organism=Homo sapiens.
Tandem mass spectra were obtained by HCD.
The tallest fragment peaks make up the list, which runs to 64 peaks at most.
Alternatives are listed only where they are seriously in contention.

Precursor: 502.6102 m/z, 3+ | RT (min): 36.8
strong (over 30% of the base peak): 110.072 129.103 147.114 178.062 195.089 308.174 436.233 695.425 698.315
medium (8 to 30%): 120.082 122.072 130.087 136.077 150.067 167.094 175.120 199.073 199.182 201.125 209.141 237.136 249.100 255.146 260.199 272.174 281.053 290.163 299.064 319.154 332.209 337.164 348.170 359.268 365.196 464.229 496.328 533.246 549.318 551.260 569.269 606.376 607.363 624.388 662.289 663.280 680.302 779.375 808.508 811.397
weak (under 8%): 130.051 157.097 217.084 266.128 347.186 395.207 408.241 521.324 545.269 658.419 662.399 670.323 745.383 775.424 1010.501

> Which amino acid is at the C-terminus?
Lysine (K).

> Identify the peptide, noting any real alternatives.
GHLSSSELAQHVLK, probability 0.99

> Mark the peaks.
- 110.072: imm. H
- 129.103: y1-H2O
- 130.087: y1-NH3
- 147.114: y1
- 167.094: a2
- 195.089: b2
- 199.073: int SE-H2O
- 201.125: int LS
- 209.141: int HV-CO
- 217.084: int SE
- 237.136: int HV
- 260.199: y2
- 266.128: int QH
- 290.163: b3-H2O
- 308.174: b3
- 337.164: int AQH
- 359.268: y3
- 365.196: int QHV
- 395.207: b4
- 436.233: int AQHV
- 464.229: b5-H2O
- 496.328: y4
- 551.260: b6-H2O
- 569.269: b6
- 607.363: y5-NH3
- 624.388: y5
- 670.323: a7
- 680.302: b7-H2O
- 695.425: y6
- 698.315: b7
- 808.508: y7
- 811.397: b8
- 1010.501: b10

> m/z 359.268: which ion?
mz=359.268; ion=y3; description=the last 3 residues (VLK), charge 1+

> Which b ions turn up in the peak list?
b2, b3, b4, b6, b7, b8 and b10.

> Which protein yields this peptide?
Follistatin-related protein 4 (FSTL4, Q6MZW2), residues 192 to 205.

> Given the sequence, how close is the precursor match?
Theoretical m/z 502.6072; mass error +6.0 ppm.